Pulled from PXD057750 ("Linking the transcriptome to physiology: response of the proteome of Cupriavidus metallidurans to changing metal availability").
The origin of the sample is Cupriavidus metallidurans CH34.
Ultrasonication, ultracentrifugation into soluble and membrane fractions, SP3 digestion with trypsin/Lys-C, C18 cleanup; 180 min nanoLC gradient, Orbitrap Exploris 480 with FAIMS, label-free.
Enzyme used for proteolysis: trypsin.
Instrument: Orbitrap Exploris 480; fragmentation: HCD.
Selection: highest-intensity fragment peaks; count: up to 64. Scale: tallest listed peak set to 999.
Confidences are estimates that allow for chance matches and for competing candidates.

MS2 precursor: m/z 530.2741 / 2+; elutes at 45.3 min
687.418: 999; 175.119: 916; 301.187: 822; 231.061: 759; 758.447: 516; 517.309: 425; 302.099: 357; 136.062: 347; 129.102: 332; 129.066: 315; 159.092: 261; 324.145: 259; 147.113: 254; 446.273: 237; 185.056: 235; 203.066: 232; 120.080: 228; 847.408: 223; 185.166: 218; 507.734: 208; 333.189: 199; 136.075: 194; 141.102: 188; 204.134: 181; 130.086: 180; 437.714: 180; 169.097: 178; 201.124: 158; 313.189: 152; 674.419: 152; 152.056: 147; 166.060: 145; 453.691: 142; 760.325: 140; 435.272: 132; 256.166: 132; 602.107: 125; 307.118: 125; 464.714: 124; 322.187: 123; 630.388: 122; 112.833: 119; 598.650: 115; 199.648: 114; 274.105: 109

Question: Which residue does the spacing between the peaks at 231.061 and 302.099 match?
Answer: The observed gap, 71.038, agrees with the residue mass of alanine (A), 71.037.

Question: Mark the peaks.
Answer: y7 at 687.42 | y1 at 175.12 | b2 at 231.06 | y8 at 758.45 | y5 at 517.31 | b3 at 302.10 | int AG at 129.07 | y4 at 446.27 | a2 at 203.07 | y3 at 333.19 | int AAGL at 313.19 | int AIA at 256.17 | y6 at 630.39 | a3 at 274.11

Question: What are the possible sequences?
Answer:
#1 DDAAGLAIASR 0.99